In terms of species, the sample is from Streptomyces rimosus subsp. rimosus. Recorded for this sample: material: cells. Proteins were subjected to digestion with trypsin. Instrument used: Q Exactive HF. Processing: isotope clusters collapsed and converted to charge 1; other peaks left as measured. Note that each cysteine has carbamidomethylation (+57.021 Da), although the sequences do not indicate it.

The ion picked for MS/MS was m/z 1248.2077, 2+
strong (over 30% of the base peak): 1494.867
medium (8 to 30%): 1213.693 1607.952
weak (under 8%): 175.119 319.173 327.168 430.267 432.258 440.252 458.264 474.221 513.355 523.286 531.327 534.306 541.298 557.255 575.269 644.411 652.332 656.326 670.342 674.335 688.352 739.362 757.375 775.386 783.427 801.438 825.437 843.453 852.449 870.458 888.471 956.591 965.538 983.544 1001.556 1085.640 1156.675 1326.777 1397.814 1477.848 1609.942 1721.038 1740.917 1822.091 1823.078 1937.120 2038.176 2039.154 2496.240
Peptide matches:
1. SLSGLTDTLLPALGAEAQLLVLGSR (99%)
Calculated mass: 2494.4007 Da; Intensity explained: 83%; Backbone bonds with an ion: 17 of 24; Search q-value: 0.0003; Protein match: Universal stress protein (SRIMR7_28480, A0ABY3Z7H1); Protein positions: 83-107; Protein's organism: Streptomyces rimosus; Observed mass: 2494.401 Da
Annotation: y15 at 1494.87; y16 at 1607.95; y12 at 1213.69; b9-H2O at 870.46; y17 at 1721.04; b8-H2O at 757.38; y13 at 1326.78; y9 at 956.59; y4 at 432.26; b9 at 888.47; b8 at 775.39; y14 at 1397.81; y19 at 1937.12; b10-H2O at 983.54; y3 at 319.17; y5 at 531.33; y11 at 1156.68; b5-H2O at 440.25; b4-H2O at 327.17; y15-NH3 at 1477.85; b6-H2O at 541.30; y10 at 1085.64; y20 at 2038.18; b10 at 1001.56; y18 at 1822.09; y1 at 175.12; y6 at 644.41; b5 at 458.26; a5 at 430.27; b7 at 674.34; b7-H2O at 656.33